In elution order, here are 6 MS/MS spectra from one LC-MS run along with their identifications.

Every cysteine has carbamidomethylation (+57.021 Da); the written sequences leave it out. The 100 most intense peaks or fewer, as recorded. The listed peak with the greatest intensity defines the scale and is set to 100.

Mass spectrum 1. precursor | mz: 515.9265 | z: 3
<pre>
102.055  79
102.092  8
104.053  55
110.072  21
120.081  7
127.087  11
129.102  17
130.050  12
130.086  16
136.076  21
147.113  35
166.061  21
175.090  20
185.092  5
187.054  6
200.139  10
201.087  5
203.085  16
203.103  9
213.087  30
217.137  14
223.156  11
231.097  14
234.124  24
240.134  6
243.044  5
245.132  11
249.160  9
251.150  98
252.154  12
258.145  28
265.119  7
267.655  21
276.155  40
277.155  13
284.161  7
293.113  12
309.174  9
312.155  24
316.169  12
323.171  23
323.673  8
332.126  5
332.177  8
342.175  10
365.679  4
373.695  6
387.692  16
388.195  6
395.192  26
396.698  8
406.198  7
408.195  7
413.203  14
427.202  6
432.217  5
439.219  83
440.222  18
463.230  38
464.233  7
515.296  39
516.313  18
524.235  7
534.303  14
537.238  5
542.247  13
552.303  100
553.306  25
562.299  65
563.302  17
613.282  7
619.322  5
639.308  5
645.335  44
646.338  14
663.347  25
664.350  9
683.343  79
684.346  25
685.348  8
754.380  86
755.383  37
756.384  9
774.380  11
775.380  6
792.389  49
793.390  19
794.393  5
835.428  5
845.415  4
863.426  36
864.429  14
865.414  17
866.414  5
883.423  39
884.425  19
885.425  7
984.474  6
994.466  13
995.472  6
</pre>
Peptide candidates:
1. LHPDVTEAMLYEK, probability 0.99
Identified fragments:
  102.055 imm(E)
  104.053 imm(M)
  110.072 imm(H)
  129.102 y1-H2O
  130.086 y1-NH3
  136.076 imm(Y)
  147.113 y1
  175.090 internal-AM-CO
  185.092 internal-PD-CO
  201.087 internal-EA
  203.085 internal-AM
  203.103 internal-TE-CO
  213.087 internal-PD
  217.137 internal-ML-CO
  223.156 a2
  231.097 internal-TE
  245.132 internal-ML
  249.160 internal-LY-CO
  251.150 b2
  252.154 b2 13C
  258.145 y2-H2O
  265.119 internal-YE-CO
  276.155 y2
  277.155 internal-LY
  293.113 internal-YE
  312.155 internal-PDV
  316.169 internal-AML
  323.171 b6-H2O 2+
  323.673 b6-H2O 2+ 13C
  332.126 internal-EAM
  332.177 b6 2+
  342.175 y5 2+
  387.692 b7-H2O 2+
  388.195 b7-H2O 2+ 13C
  396.698 b7 2+
  406.198 internal-LYE
  408.195 internal-MLY
  413.203 internal-PDVT
  432.217 b8 2+
  439.219 y3
  440.222 y3 13C
  463.230 b4
  464.233 b4 13C
  534.303 a5
  537.238 internal-MLYE
  542.247 internal-PDVTE
  552.303 y4
  553.306 y4 13C
  562.299 b5
  563.302 b5 13C
  613.282 internal-PDVTEA
  639.308 y11-H2O 2+
  645.335 b6-H2O
  646.338 b6-H2O 13C
  663.347 b6
  664.350 b6 13C
  683.343 y5
  684.346 y5 13C
  685.348 y5 13C2
  754.380 y6
  755.383 y6 13C
  756.384 y6 13C2
  774.380 b7-H2O
  775.380 b7-H2O 13C
  792.389 b7
  793.390 b7 13C
  794.393 b7 13C2
  835.428 a8
  845.415 b8-H2O
  863.426 b8
  864.429 b8 13C
  865.414 y7-H2O
  866.414 y7-H2O 13C
  883.423 y7
  884.425 y7 13C
  885.425 y7 13C2
  984.474 y8
  994.466 b9
  995.472 b9 13C

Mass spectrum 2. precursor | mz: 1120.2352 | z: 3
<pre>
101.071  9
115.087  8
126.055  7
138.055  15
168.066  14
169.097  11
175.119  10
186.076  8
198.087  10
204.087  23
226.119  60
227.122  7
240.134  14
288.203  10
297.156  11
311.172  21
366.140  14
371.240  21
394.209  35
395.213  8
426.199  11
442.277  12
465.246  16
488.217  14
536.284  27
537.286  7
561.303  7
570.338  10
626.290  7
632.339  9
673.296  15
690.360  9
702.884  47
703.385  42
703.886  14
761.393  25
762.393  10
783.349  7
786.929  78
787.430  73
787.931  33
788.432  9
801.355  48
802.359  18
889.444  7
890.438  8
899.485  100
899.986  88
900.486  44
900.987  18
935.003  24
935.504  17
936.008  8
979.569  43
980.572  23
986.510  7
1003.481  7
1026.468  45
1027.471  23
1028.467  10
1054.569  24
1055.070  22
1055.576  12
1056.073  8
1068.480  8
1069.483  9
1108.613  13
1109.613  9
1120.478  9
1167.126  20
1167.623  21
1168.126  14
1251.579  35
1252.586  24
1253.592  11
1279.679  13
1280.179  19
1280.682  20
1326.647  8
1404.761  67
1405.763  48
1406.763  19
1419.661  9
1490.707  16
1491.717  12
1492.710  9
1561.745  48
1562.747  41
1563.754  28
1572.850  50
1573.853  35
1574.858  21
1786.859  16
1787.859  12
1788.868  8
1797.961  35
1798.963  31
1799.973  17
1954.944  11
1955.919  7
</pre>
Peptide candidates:
1. PTM[+15.9949]AAGQQPQPQPAAAPQPAPAQEPAIQAPVRQ, probability 0.98
Identified fragments:
  101.071 imm(Q)
  169.097 internal-PA
  226.119 internal-QP
  227.122 internal-QP 13C
  240.134 internal-PAA
  297.156 internal-QPA
  311.172 internal-PAAA
  394.209 internal-PQPA
  395.213 internal-PQPA 13C
  426.199 internal-PAQE
  465.246 internal-PQPAA
  488.217 b5
  536.284 internal-PQPAAA
  537.286 internal-PQPAAA 13C
  570.338 y5
  673.296 b7
  702.884 y13 2+
  703.385 y13 2+ 13C
  703.886 y13 2+ 13C2
  783.349 b8-H2O
  786.929 y15 2+
  787.430 y15 2+ 13C
  787.931 y15 2+ 13C2
  788.432 y15 2+ 13C3
  801.355 b8
  802.359 b8 13C
  899.485 y17 2+
  899.986 y17 2+ 13C
  900.486 y17 2+ 13C2
  900.987 y17 2+ 13C3
  935.003 y18 2+
  935.504 y18 2+ 13C
  936.008 y18 2+ 13C2
  979.569 y9
  980.572 y9 13C
  1026.468 b10
  1027.471 b10 13C
  1028.467 b10 13C2
  1054.569 y21 2+
  1055.070 y21 2+ 13C
  1055.576 y21 2+ 13C2
  1056.073 y21 2+ 13C3
  1108.613 y10
  1109.613 y10 13C
  1167.126 y23 2+
  1167.623 y23 2+ 13C
  1168.126 y23 2+ 13C2
  1251.579 b12
  1252.586 b12 13C
  1253.592 b12 13C2
  1279.679 y25 2+
  1280.179 y25 2+ 13C
  1280.682 y25 2+ 13C2
  1404.761 y13
  1405.763 y13 13C
  1406.763 y13 13C2
  1419.661 b14
  1490.707 b15
  1491.717 b15 13C
  1492.710 b15 13C2
  1561.745 b16
  1562.747 b16 13C
  1563.754 b16 13C2
  1572.850 y15
  1573.853 y15 13C
  1574.858 y15 13C2
  1786.859 b18
  1787.859 b18 13C
  1788.868 b18 13C2
  1797.961 y17
  1798.963 y17 13C
  1799.973 y17 13C2
  1954.944 b20

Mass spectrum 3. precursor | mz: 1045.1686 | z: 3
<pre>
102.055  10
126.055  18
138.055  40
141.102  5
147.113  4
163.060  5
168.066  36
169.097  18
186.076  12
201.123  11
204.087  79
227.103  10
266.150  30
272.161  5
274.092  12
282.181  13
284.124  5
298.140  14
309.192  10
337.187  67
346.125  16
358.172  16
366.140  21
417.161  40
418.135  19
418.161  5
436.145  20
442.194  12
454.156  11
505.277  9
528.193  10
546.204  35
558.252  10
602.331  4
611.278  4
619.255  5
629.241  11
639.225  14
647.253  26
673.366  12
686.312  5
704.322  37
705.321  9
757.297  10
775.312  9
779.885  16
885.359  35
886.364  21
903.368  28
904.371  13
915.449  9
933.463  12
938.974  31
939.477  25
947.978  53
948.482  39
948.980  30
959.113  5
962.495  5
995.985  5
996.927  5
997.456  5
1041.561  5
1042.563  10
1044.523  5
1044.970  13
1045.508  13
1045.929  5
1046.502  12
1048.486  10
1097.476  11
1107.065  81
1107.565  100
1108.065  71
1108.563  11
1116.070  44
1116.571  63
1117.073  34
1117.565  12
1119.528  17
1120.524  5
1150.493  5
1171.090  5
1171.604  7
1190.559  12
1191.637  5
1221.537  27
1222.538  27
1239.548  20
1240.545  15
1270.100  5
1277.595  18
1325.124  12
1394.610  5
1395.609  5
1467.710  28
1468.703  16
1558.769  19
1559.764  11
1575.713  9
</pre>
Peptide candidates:
1. [+42.0106]-SSEAETQQPPAAPPAAPALSAADTKPGTTGSGAG, probability 0.90
Identified fragments:
  102.055 a1
  141.102 internal-PA-CO
  169.097 internal-PA
  201.123 internal-LS
  266.150 internal-PPA
  272.161 internal-ALS
  282.181 internal-PAL
  337.187 internal-PPAA
  346.125 b3
  358.172 internal-TQQ
  417.161 b4
  418.161 b4 13C
  505.277 internal-PAAPPA
  528.193 b5-H2O
  546.204 b5
  619.255 a6
  629.241 b6-H2O
  647.253 b6
  686.312 y9-H2O
  704.322 y9
  705.321 y9 13C
  757.297 b7-H2O
  775.312 b7
  779.885 y18 2+
  885.359 b8-H2O
  886.364 b8-H2O 13C
  903.368 b8
  904.371 b8 13C
  915.449 y11-H2O
  933.463 y11
  938.974 y22-H2O 2+
  939.477 y22-H2O 2+ 13C
  947.978 y22 2+
  948.482 y22 2+ 13C
  948.980 y22 2+ 13C2
  1048.486 y12
  1097.476 b10
  1107.065 y26-H2O 2+
  1107.565 y26-H2O 2+ 13C
  1108.065 y26-H2O 2+ 13C2
  1108.563 y26-H2O 2+ 13C3
  1116.070 y26 2+
  1116.571 y26 2+ 13C
  1117.073 y26 2+ 13C2
  1117.565 y26 2+ 13C3
  1119.528 y13
  1120.524 y13 13C
  1150.493 b11-H2O
  1171.090 y27-H2O 2+
  1190.559 y14
  1221.537 b12-H2O
  1222.538 b12-H2O 13C
  1239.548 b12
  1240.545 b12 13C
  1277.595 y15
  1558.769 y18
  1559.764 y18 13C

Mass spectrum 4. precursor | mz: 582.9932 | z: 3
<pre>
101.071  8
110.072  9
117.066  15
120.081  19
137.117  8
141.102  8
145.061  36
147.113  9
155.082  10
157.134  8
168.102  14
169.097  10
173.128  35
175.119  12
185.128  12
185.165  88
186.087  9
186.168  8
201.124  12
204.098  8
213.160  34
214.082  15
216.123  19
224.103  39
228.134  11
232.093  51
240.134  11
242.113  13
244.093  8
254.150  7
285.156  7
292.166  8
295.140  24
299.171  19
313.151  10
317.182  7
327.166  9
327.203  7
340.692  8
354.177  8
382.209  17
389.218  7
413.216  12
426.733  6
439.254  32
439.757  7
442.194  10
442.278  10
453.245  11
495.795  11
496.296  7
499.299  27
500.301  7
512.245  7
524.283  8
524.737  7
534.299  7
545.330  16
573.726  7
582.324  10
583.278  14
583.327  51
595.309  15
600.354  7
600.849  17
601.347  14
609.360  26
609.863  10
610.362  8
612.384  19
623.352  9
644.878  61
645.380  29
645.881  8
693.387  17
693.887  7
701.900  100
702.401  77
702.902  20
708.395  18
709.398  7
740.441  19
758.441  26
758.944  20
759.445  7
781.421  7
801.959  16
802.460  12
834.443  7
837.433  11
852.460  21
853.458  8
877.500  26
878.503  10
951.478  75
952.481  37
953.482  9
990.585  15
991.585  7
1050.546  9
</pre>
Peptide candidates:
1. SGSLNAQVIHQLGPGLR, probability 0.99
Identified fragments:
  101.071 imm(Q)
  110.072 imm(H)
  117.066 a2
  145.061 b2
  155.082 internal-GP
  173.128 internal-SL-CO
  175.119 y1
  185.165 internal-VI-CO
  186.087 internal-NA
  186.168 internal-VI-CO 13C
  201.124 internal-SL
  204.098 a3
  213.160 internal-VI
  214.082 b3-H2O
  228.134 internal-LN
  232.093 b3
  299.171 internal-LNA
  327.166 b4-H2O
  413.216 internal-NAQV
  439.254 y8 2+
  439.757 y8 2+ 13C
  442.194 b5-NH3
  442.278 y4
  495.795 y9 2+
  496.296 y9 2+ 13C
  499.299 y5
  500.301 y5 13C
  512.245 b6-H2O
  545.330 y10 2+
  600.849 y11-NH3 2+
  601.347 y11-NH3 2+ 13C
  609.360 y11 2+
  609.863 y11 2+ 13C
  610.362 y11 2+ 13C2
  612.384 y6
  644.878 y12 2+
  645.380 y12 2+ 13C
  645.881 y12 2+ 13C2
  693.387 y13-NH3 2+
  693.887 y13-NH3 2+ 13C
  701.900 y13 2+
  702.401 y13 2+ 13C
  702.902 y13 2+ 13C2
  740.441 y7
  758.441 y14 2+
  758.944 y14 2+ 13C
  759.445 y14 2+ 13C2
  801.959 y15 2+
  802.460 y15 2+ 13C
  852.460 b9-H2O
  853.458 b9-H2O 13C
  877.500 y8
  878.503 y8 13C
  990.585 y9
  991.585 y9 13C

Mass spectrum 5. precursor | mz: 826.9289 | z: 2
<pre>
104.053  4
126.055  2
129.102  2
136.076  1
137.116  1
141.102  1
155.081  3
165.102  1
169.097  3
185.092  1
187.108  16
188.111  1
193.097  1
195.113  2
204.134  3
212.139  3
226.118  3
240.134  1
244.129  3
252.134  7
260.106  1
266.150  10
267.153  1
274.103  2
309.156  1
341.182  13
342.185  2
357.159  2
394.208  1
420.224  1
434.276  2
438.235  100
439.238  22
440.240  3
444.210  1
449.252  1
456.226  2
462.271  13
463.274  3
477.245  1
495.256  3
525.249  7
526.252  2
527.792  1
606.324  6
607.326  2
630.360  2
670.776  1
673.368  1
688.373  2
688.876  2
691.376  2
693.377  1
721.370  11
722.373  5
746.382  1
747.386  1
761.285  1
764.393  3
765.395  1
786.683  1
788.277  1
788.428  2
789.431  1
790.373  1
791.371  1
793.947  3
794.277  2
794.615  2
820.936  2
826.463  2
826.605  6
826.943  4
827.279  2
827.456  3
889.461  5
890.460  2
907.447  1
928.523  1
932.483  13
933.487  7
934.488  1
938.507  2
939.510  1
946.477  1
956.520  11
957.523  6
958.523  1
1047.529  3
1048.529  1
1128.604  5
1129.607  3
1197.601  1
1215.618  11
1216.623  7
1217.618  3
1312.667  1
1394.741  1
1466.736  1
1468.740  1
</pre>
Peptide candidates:
1. GAMPPAPVPAGTPAPPGPA, probability 0.99
Identified fragments:
  104.053 imm(M)
  155.081 internal-PG
  169.097 y2-H2O
  187.108 y2
  188.111 y2 13C
  195.113 internal-PP
  226.118 y3-H2O
  244.129 y3
  252.134 internal-PPG
  260.106 b3
  266.150 internal-PPA
  267.153 internal-PPA 13C
  341.182 y4
  342.185 y4 13C
  357.159 b4
  420.224 internal-PAPPG
  438.235 y5
  439.238 y5 13C
  440.240 y5 13C2
  462.271 internal-PPAPV
  463.274 internal-PPAPV 13C
  495.256 internal-PAGTPA
  525.249 b6
  526.252 b6 13C
  606.324 y7
  607.326 y7 13C
  693.377 a8
  721.370 b8
  722.373 b8 13C
  746.382 y9-H2O
  747.386 y9-H2O 13C
  764.393 y9
  765.395 y9 13C
  889.461 b10
  890.460 b10 13C
  932.483 y11
  933.487 y11 13C
  934.488 y11 13C2
  946.477 b11
  1047.529 b12
  1048.529 b12 13C
  1128.604 y13
  1129.607 y13 13C
  1197.601 b14-H2O
  1215.618 b14
  1216.623 b14 13C
  1217.618 b14 13C2
  1312.667 b15
  1466.736 b17

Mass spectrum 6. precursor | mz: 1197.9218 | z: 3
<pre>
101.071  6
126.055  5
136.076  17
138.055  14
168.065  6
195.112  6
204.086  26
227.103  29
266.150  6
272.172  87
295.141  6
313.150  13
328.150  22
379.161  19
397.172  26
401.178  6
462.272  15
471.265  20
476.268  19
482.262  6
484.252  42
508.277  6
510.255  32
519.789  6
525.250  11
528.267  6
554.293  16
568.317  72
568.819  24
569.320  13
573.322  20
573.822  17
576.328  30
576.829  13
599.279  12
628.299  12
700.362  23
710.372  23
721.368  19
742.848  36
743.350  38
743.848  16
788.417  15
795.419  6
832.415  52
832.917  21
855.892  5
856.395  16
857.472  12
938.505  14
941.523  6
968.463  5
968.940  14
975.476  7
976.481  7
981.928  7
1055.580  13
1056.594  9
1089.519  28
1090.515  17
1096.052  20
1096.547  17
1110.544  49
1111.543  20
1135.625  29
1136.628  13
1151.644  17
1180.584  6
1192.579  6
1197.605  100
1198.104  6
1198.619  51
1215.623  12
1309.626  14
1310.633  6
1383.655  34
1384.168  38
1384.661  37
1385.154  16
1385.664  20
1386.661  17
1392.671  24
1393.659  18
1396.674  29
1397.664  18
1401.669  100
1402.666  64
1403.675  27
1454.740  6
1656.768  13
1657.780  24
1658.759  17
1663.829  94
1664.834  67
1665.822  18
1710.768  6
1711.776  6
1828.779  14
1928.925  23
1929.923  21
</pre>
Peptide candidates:
1. PPAPPALESDNPSQPETSLPGISAQPVSDLDPDPR, probability 0.90
Identified fragments:
  101.071 imm(Q)
  195.112 b2
  266.150 b3
  272.172 y2
  295.141 internal-PSQ-H2O
  313.150 internal-PSQ
  328.150 internal-PET
  484.252 y4
  508.277 internal-PPALE
  528.267 internal-PETSL
  554.293 internal-PGISAQ
  599.279 y5
  832.415 y16 2+
  832.917 y16 2+ 13C
  975.476 b10
  976.481 b10 13C
  1089.519 b11
  1090.515 b11 13C
  1096.052 y21 2+
  1096.547 y21 2+ 13C
  1110.544 y10
  1111.543 y10 13C
  1309.626 y12
  1310.633 y12 13C
  1383.655 b14-H2O
  1384.661 b14-H2O 13C
  1385.664 b14-H2O 13C2
  1386.661 b14-H2O 13C3
  1396.674 y13
  1401.669 b14
  1402.666 b14 13C
  1403.675 b14 13C2
  1663.829 y16
  1664.834 y16 13C
  1928.925 b19
  1929.923 b19 13C

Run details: The sample was taken from Homo sapiens. The sample: material: cells; strain: 143B.TK- and its rho0 derivative (mixed); method: SILAC labelling, Q Exactive; silac mix: rho0 cells versus parental 143B.TK- cells. The experiment used HCD for fragmentation.